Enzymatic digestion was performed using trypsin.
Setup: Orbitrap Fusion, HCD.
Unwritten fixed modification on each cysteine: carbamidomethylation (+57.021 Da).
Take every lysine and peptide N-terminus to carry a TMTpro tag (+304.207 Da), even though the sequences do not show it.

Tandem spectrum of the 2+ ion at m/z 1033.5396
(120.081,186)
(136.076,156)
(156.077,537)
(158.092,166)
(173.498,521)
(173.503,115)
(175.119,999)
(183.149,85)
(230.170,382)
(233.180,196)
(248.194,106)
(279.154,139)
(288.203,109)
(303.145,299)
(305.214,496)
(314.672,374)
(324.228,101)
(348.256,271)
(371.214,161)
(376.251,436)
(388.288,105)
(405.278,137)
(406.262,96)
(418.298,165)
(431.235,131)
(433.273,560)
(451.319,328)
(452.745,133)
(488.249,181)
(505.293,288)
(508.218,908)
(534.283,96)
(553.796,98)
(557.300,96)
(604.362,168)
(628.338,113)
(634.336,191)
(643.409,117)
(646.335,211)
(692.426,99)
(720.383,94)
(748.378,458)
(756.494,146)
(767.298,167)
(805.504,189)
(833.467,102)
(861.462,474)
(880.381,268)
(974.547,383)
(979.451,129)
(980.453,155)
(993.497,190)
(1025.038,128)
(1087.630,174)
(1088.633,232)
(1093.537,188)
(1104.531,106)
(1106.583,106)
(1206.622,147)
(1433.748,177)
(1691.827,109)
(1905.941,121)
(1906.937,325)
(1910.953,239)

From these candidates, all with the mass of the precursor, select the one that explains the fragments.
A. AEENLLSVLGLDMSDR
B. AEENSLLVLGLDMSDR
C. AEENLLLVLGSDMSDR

Final answer: C, AEENLLLVLGSDMSDR. b and y ion matches: 8 for A, 6 for B and 12 for C.

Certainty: secure
Assigned peaks:
175.119: y1
508.218: y4
767.298: y7
880.381: y8
979.451: y9
376.251: b1
505.293: b2
634.336: b3
748.378: b4
861.462: b5
974.547: b6
1087.630: b7
158.092: y1-NH3
348.256: a1
720.383: a4
833.467: a5
305.214: cleaved tag
980.453: y9 13C
1088.633: b7 13C